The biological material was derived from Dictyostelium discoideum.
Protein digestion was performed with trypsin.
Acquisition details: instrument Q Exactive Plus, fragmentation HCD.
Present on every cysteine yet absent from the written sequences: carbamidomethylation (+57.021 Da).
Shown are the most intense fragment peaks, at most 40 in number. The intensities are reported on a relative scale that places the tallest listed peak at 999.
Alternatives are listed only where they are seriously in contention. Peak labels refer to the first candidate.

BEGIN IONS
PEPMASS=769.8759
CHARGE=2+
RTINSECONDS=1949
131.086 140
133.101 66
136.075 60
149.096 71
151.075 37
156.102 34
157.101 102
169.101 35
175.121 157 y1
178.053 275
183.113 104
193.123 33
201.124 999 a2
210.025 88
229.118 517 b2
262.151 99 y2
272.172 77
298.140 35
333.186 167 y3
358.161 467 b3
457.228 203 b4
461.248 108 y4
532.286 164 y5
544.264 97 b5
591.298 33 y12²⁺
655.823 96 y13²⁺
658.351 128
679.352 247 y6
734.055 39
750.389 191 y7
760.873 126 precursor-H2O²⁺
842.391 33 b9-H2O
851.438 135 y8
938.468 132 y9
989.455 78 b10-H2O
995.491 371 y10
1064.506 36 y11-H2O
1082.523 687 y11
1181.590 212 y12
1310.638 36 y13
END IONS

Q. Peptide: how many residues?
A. 15 residues in total.

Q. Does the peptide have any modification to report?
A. None.

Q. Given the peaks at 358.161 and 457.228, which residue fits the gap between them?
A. The spacing of 99.067 matches valine (V), whose residue mass is 99.068.

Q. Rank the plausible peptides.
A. DIEVSGSTAFAQASR
Confidence: 0.99

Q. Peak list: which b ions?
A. b2, b3, b4 and b5.

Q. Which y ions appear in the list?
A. y1, y2, y3, y4, y5, y6, y7, y8, y9, y10, y11, y12 and y13.